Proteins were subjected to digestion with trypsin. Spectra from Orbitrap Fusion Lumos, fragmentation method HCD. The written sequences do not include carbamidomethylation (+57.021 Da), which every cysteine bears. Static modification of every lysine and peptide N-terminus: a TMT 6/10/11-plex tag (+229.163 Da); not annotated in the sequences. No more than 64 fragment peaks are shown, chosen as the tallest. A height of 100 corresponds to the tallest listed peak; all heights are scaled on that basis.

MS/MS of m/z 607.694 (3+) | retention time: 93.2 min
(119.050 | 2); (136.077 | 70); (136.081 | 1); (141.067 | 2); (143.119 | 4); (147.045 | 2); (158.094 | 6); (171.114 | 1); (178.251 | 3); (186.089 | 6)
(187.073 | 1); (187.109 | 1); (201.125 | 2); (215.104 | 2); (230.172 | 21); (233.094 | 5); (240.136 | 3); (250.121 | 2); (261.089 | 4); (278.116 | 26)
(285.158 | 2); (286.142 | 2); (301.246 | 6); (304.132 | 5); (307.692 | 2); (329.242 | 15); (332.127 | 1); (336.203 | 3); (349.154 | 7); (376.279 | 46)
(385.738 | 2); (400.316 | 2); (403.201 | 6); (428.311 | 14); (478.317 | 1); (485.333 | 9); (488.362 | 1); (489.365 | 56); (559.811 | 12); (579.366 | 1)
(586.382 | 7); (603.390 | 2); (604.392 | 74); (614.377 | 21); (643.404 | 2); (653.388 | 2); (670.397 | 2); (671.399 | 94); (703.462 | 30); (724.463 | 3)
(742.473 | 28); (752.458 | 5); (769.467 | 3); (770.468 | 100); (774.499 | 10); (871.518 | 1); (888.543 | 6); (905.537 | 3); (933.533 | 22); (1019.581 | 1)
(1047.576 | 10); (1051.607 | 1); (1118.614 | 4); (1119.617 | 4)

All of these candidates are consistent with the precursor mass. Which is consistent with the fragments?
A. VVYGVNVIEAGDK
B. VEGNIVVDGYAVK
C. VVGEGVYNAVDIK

VVGEGVYNAVDIK, listed as C. Matched fragment ions of the b and y series: 3 for A, 2 for B and 16 for C.

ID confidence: 0.99
Fragment annotation:
376.279,y1
489.365,y2
604.392,y3
703.462,y4
774.499,y5
888.543,y6
1051.607,y7
329.242,b1
428.311,b2
485.333,b3
614.377,b4
671.399,b5
770.468,b6
933.533,b7
1047.576,b8
1118.614,b9
586.382,y3-H2O
871.518,y6-NH3
653.388,b5-H2O
752.458,b6-H2O
301.246,a1
400.316,a2
643.404,a5
742.473,a6
905.537,a7
1019.581,a8
143.119,int AV-CO
158.094,int NA-CO
171.114,int AV
186.089,int NA
187.073,int GE
187.109,int VD-CO
215.104,int VD
250.121,int YN-CO
278.116,int YN
285.158,int NAV
286.142,int VGE
349.154,int YNA
136.077,Imm-Y
230.172,whole tag
1119.617,b9 isotope